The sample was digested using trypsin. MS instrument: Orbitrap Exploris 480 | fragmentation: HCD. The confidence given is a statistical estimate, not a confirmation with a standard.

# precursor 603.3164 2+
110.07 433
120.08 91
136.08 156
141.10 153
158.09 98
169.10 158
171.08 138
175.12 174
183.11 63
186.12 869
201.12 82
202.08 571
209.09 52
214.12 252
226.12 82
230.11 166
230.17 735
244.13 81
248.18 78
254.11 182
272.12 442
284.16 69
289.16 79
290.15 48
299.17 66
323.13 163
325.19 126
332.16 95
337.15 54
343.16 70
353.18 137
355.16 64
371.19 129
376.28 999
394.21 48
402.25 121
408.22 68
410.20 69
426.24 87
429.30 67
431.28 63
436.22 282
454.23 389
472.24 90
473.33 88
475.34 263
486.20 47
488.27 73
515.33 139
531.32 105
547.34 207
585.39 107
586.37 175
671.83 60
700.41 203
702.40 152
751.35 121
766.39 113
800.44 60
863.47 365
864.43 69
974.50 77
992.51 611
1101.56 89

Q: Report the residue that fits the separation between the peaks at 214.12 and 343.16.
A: That is a gap of 129.04, so it matches glutamate (E) (residue mass 129.04).

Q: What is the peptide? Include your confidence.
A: NVEYNALLGGR
Estimated confidence: firm

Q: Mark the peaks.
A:
  186.12 a2
  992.51 y9
  863.47 y8
  214.12 b2
  700.41 y7
  586.37 y6
  175.12 y1
  136.08 immonium Y
  515.33 y5
  402.25 y4
  158.09 y1-NH3
  289.16 y3
  343.16 b3
  299.17 int. NAL

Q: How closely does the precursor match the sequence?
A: Computed m/z 603.3173, giving -1.5 ppm error.

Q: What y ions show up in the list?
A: y1, y3, y4, y5, y6, y7, y8 and y9.

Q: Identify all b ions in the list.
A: b2 and b3.

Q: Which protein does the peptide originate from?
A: Carboxypeptidase regulatory-like domain-containing protein (EU348_17620, A0A411DRC8, Chryseobacterium indologenes), residues 443 to 453.